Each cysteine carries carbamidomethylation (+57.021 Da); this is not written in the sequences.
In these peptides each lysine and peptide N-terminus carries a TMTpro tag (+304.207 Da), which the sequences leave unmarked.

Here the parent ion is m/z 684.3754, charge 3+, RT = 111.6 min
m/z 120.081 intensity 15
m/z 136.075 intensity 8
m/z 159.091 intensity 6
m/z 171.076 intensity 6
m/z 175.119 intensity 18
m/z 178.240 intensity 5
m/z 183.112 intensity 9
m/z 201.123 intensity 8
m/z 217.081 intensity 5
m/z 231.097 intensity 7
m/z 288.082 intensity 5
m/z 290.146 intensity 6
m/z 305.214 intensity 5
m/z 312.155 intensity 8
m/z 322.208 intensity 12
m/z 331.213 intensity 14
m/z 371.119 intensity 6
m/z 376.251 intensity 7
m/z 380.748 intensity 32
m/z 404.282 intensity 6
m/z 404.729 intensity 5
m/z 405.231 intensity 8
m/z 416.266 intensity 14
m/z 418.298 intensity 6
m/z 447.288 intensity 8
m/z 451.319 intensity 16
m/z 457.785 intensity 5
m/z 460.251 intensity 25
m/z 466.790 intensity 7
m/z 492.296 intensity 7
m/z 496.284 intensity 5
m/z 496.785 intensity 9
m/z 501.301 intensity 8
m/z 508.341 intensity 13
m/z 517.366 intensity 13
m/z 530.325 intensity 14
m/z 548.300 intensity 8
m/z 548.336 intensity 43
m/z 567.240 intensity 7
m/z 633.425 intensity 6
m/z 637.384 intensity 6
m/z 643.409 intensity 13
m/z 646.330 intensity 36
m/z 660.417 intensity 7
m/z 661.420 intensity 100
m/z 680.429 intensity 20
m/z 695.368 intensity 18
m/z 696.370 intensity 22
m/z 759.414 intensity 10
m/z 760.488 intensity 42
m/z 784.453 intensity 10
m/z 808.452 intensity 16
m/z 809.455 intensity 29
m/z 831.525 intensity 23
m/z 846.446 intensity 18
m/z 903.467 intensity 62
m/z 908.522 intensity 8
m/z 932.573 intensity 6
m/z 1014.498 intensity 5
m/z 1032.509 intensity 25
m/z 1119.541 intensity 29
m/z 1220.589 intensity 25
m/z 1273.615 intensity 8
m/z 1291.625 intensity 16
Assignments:
y1	175.119
y2	290.146
y4	460.251
y5	646.330
y6	759.414
y7	846.446
y8	903.467
y9	1032.509
y10	1119.541
y11	1220.589
y12	1291.625
b1	376.251
b2	447.288
b3	548.336
b4	661.420
b5	760.488
b6	831.525
b7	932.573
y9-H2O	1014.498
y12-H2O	1273.615
b3-H2O	530.325
b4-H2O	643.409
a4	633.425
internal-SL-H2O	183.112
internal-SL	201.123
internal-SE	217.081
immonium W	159.091
tag ion	305.214
First choice: AATIVATSEGSLWGLDR
Conf.: 0.99
Modifications: only the fixed ones
Elemental formula: C84[13C]7H148N22[15N]2O29
Theoretical neutral mass: 2050.1020 Da
Error: +1.2 ppm
Bonds covered: 15 of 16
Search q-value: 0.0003

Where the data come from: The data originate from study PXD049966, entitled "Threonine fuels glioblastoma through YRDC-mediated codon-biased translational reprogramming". Sample from Homo sapiens. Sample conditions: strain: GSC456; material: glioblastoma stem cells; health: glioblastoma; fraction: 04. Protein digestion was performed with trypsin. Acquired on Orbitrap Fusion Lumos with HCD.